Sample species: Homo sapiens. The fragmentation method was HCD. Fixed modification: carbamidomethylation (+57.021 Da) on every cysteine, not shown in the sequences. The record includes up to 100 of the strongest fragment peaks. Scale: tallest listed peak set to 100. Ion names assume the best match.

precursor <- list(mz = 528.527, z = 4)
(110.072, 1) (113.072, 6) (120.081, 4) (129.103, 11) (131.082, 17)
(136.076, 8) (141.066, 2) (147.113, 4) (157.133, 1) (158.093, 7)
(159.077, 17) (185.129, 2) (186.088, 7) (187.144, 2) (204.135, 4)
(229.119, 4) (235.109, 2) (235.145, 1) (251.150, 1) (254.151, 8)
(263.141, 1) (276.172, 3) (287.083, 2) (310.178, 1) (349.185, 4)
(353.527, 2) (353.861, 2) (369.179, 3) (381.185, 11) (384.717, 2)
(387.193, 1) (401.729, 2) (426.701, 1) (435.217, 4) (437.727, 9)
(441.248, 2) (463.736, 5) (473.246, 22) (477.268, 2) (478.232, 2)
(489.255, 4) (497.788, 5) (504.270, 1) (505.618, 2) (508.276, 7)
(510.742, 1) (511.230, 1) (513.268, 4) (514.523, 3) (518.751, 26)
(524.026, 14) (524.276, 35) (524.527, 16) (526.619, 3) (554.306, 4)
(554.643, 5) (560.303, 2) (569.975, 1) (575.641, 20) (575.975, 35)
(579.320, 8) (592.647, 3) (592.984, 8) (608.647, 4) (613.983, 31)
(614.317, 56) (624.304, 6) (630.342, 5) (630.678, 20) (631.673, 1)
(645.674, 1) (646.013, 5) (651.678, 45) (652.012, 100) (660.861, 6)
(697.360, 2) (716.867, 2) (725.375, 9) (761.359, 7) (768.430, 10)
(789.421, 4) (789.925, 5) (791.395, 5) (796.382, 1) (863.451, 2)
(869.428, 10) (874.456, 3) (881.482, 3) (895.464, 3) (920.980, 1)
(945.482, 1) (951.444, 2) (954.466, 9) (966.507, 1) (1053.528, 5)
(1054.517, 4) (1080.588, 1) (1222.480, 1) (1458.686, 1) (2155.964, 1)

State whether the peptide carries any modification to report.
Yes, report oxidation on M14.

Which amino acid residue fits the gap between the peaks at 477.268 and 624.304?
They sit 147.036 apart, and that matches methionine (M) with oxidation (residue mass 147.035).

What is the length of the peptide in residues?
A total of 19 residues.

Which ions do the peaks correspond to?
147.113 = y1; 204.135 = y2; 477.268 = y5; 624.304 = y6; 761.359 = y7; 381.185 = y7^2; 874.456 = y8; 437.727 = y8^2; 945.482 = y9; 473.246 = y9^2; 353.527 = y10^3; 579.320 = y11^2; 725.375 = y13^2; 789.421 = y14^2; 526.619 = y14^3; 575.641 = y15^3; 613.983 = y16^3; 651.678 = y17^3; 159.077 = b2; 387.193 = b4; 791.395 = b7; 954.466 = b8; 1053.528 = b9; 129.103 = y1-18; 560.303 = y6-64; 697.360 = y7-64; 349.185 = y7-64^2; 881.482 = y9-64; 441.248 = y9-64^2; 716.867 = y13-17^2; 141.066 = b2-18; 254.151 = b3-18; 369.179 = b4-18; 518.751 = b9-17^2; 131.082 = a2; 524.026 = parent-18^4; 524.276 = parent-17^4; 157.133 = internal IA-28; 185.129 = internal IA; 229.119 = internal LD; 235.145 = internal YV-28; 251.150 = internal LH; 263.141 = internal YV; 276.172 = internal FK; 110.072 = Imm-H; 120.081 = Imm-F; 136.076 = Imm-Y; 353.861 = y10^3+i; 524.527 = parent-17^4+i; 575.975 = y15^3+i; 614.317 = y16^3+i; 652.012 = y17^3+i; 789.925 = y14^2+i

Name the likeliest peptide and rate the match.
GTLDFKEYVIALHM[+15.9949]TTAGK
Match probability: 99%

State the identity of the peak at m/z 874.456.
The ion observed at m/z 874.456 is y8. It represents the last 8 residues (LHMTTAGK), charge 1+.